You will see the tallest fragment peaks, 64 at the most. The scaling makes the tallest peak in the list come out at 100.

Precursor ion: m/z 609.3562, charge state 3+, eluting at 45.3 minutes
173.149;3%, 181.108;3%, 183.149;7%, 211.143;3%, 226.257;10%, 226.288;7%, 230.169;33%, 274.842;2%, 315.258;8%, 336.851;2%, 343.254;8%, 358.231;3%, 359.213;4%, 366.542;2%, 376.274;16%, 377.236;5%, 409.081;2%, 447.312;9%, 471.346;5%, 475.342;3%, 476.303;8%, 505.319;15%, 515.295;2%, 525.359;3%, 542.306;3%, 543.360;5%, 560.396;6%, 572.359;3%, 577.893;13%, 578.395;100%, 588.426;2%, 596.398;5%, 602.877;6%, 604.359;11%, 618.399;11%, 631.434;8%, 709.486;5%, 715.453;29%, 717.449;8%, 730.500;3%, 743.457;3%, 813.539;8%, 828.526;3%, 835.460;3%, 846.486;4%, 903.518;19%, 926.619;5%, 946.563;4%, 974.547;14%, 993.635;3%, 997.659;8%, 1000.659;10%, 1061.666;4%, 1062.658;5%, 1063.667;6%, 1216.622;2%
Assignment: (+229.16)-FVQLEGAHPLEK(+229.16)
Certainty: 0.99
Close rivals: none close
Modifications: a TMT 6/10/11-plex tag on the N-terminus and a TMT 6/10/11-plex tag on K12
Formula: C79[13C]8H138N18[15N]2O22
Calculated mass: 1825.0504 Da
Precursor error: -2.0 ppm
Explained intensity: 36%
Bonds covered: 11 of 11
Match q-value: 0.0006
Ion assignments:
173.149;3% unknown, 181.108;3% unknown, 183.149;7% unknown, 211.143;3% unknown, 226.257;10% unknown, 226.288;7% unknown, 230.169;33% whole tag, 274.842;2% unknown, 315.258;8% unknown, 336.851;2% unknown, 343.254;8% unknown, 358.231;3% y4 2+, 359.213;4% unknown, 366.542;2% unknown, 376.274;16% y1, 377.236;5% b1, 409.081;2% unknown, 447.312;9% unknown, 471.346;5% unknown, 475.342;3% unknown, 476.303;8% b2, 505.319;15% y2, 515.295;2% unknown, 525.359;3% unknown, 542.306;3% unknown, 543.360;5% unknown, 560.396;6% unknown, 572.359;3% unknown, 577.893;13% unknown, 578.395;100% unknown, 588.426;2% unknown, 596.398;5% unknown, 602.877;6% unknown, 604.359;11% b3, 618.399;11% y3, 631.434;8% unknown, 709.486;5% unknown, 715.453;29% y4, 717.449;8% b4, 730.500;3% unknown, 743.457;3% unknown, 813.539;8% unknown, 828.526;3% unknown, 835.460;3% unknown, 846.486;4% b5, 903.518;19% b6, 926.619;5% unknown, 946.563;4% unknown, 974.547;14% b7, 993.635;3% unknown, 997.659;8% unknown, 1000.659;10% unknown, 1061.666;4% unknown, 1062.658;5% unknown, 1063.667;6% unknown, 1216.622;2% unknown

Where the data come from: Origin (species): Homo sapiens. Sample details: strain: SaOS-2; material: osteosarcoma cells; tmt mix: MST4 overexpression and empty vector control, three replicates each. Digestion of the proteins employed trypsin. For these measurements the instrument was Orbitrap Fusion and fragmentation was done by HCD.